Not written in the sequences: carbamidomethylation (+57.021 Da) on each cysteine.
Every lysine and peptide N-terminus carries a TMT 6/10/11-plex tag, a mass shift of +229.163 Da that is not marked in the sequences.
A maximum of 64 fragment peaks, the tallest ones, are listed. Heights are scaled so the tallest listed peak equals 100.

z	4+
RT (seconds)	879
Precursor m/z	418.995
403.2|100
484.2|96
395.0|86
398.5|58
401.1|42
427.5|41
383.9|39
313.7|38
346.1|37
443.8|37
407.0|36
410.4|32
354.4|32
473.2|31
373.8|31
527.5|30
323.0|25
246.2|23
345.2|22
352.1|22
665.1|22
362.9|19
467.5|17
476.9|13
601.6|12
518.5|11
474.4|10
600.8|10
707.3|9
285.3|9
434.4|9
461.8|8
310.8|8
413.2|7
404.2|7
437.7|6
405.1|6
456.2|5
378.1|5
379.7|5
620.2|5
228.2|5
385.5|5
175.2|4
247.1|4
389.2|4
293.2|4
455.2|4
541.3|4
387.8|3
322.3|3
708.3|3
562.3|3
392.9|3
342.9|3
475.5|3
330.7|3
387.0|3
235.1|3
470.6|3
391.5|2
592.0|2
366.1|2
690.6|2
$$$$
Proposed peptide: KHEISM[Oxidation]QVAR [high]
Modifications: oxidation on M6
Molecular formula: C66[13C]8H127N19[15N]2O20S
Theoretical neutral mass: 1671.9496 Da
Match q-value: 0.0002
Species: Homo sapiens
Fragment assignments: y1 = 175.2 | y2 = 246.2 | y5++ = 310.8 | y3 = 345.2 | b5+++ = 352.1 | y6++ = 354.4 | b2++ or y9+++ = 362.9 | b6+++ = 401.1 | b3++ = 427.5 | b7+++ = 443.8 | y4 = 473.2 | y4 13C = 474.4 | b8+++ = 476.9 | b4++ = 484.2 | b5-H2O++ = 518.5 | b5++ = 527.5 | b6++ = 600.8 | y5 = 620.2 | b7++ = 665.1 | y6 = 707.3 | y6 13C = 708.3

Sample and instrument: The sample was prepared from Homo sapiens. Sample details: run type: fraction series; material: hiPSC-derived pancreatic endocrine cells and adult pancreatic islets (mixed in TMT pool); extract: basic pH reversed-phase peptide fraction. The peptides result from digestion with trypsin. Mass spectrometer Orbitrap Fusion, fragmentation CID. Fragments were measured at unit resolution, so match them within 0.5 m/z.